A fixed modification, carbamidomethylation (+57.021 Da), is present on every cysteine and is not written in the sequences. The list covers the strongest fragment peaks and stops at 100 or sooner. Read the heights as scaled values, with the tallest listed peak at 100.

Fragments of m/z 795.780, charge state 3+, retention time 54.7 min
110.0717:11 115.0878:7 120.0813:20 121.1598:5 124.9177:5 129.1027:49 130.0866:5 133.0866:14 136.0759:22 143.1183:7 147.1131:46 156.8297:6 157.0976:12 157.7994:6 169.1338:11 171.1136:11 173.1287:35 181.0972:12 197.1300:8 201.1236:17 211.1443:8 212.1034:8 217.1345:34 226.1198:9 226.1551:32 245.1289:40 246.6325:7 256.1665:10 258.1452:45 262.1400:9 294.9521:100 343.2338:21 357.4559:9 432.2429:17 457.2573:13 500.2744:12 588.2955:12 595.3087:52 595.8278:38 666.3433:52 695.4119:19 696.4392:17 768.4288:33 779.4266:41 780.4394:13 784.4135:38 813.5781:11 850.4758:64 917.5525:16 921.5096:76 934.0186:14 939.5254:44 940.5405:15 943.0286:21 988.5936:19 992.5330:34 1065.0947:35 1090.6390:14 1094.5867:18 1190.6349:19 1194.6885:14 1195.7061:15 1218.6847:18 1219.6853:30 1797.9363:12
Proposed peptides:
- SGLNVLRVINEPTAAALAYGLDK | 0.99
Chemical formula: C106H177N29O33; Theoretical neutral mass: 2384.3064 Da; Share of listed intensity explained: 41%; Bond coverage: 11 of 22; Source protein: Stress-70 protein, mitochondrial (HSPA9, P38646); Organism: Homo sapiens; Order not shown by the fragments: S1-L3, N4-E11, P12-T13, G20-L21
Marked peaks:
ion	m/z
y(1)	147.11
y(2)	262.14
y(4)	432.24
y(5)	595.31
y(6)	666.34
y(7)	779.43
y(8)	850.48
y(9)	921.51
y(10)	992.53
y(12)	1190.63
y(12)²⁺	595.83
b(3)	258.15
b(15)²⁺	768.43
y(1)-H2O	129.10
y(1)-NH3	130.09
internal AAL	256.17
imm Y	136.08

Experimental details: The sample was obtained from Homo sapiens. Fragmented using HCD.